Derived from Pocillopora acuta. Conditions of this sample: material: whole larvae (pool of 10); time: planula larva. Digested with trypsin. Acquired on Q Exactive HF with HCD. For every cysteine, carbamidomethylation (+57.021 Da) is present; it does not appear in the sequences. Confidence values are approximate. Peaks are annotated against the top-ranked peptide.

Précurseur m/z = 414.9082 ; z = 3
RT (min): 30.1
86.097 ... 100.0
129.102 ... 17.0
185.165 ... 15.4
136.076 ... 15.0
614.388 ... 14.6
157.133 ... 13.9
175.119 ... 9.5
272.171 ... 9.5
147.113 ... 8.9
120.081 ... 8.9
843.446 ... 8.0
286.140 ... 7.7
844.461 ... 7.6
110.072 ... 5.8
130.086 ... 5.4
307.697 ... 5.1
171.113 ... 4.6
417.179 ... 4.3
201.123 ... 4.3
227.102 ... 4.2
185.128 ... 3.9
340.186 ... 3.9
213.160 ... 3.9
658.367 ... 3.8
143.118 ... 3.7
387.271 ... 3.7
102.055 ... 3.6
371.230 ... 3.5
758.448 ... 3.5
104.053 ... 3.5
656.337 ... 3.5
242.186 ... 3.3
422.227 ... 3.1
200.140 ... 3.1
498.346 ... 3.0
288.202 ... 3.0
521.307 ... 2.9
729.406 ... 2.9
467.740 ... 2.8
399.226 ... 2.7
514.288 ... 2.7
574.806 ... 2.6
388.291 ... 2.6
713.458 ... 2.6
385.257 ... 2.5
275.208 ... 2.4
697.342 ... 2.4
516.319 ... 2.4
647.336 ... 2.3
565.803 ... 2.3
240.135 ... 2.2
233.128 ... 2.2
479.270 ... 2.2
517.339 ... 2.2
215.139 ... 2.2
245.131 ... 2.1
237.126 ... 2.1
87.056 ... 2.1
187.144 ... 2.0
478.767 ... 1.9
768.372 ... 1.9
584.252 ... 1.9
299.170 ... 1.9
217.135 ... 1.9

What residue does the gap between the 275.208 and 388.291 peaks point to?
The gap is 113.083, which matches leucine or isoleucine (L/I), residue mass 113.084.

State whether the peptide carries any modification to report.
Nope.

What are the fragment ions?
y1	147.113
y2	275.208
y3	388.291
y4	517.339
y5	614.388
y5 2+	307.697
y6	713.458
b2	171.113
b3	286.140
b4	399.226
y1-H2O	129.102
y1-NH3	130.086
a2	143.118
a4	371.230
IM-CO internal	217.135
PE internal	227.102
LK internal	242.186
IM internal	245.131
PEL internal	340.186
GDIM internal	417.179
immonium L/I	86.097
immonium E	102.055
immonium M	104.053

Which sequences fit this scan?
  LGDIMVPELKK (99%)
Probably co-isolated: IVAINAHNFLK, 3+, precursor 413.91. Ions: b2 213.160, y4 521.307, y5 658.367, y6 729.406, y7 843.446